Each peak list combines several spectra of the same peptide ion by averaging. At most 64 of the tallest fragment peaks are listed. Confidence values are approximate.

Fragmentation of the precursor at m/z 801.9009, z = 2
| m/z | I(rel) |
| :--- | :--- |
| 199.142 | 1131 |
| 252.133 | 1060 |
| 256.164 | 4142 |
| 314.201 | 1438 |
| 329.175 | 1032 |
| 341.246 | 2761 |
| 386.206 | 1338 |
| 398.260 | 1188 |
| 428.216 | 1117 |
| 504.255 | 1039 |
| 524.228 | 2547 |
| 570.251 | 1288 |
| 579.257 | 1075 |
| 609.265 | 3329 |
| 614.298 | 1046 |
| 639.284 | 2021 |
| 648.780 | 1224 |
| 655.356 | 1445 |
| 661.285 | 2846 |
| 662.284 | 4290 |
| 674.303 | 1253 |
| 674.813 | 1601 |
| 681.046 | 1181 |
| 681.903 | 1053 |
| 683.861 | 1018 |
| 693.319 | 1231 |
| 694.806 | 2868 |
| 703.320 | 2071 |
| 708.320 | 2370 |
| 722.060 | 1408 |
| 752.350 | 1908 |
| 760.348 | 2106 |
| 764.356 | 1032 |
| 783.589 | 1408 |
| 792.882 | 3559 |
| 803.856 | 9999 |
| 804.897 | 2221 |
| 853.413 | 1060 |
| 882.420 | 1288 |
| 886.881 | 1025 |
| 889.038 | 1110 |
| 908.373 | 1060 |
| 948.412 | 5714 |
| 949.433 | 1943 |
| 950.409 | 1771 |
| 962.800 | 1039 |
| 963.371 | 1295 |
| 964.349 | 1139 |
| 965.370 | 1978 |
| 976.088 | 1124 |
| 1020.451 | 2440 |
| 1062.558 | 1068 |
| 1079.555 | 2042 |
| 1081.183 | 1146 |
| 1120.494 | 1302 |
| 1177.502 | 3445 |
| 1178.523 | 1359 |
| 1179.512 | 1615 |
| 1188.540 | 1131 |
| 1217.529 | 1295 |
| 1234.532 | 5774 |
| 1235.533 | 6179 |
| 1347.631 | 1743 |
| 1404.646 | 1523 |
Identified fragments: 524.228 -> y5+, 661.285 -> y6+ +H, 760.348 -> y7+ +V, 948.412 -> y9+ +GM, 1120.494 -> y11+ +TA, 1177.502 -> y12+ +G, 1234.532 -> y13+ +G, 1347.631 -> y14+ +I, 674.303 -> y14++, 1404.646 -> y15+ +G, 752.350 -> y16++ +V, 199.142 -> b2+ +VV, 256.164 -> b3+ +G, 655.356 -> b8+, 1079.555 -> b12+, 792.882 -> precursor-H2O++, 329.175 -> internal IGGT, 674.813 -> y14++ isotope, 1178.523 -> y12+ isotope, 1179.512 -> y12+ 2nd isotope, 1235.533 -> y13+ isotope
First choice: VVGIGGTAGMVHPSTGY, probability 99%
Elemental formula: C70H111N19O22S | Calculated monoisotopic mass: 1601.7872 Da | Intensity explained: 42% | Residues the ladder does not order: T7-A8, G9-M10, P13-Y17

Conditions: The sample is from Zea mays. Fragmentation by CID.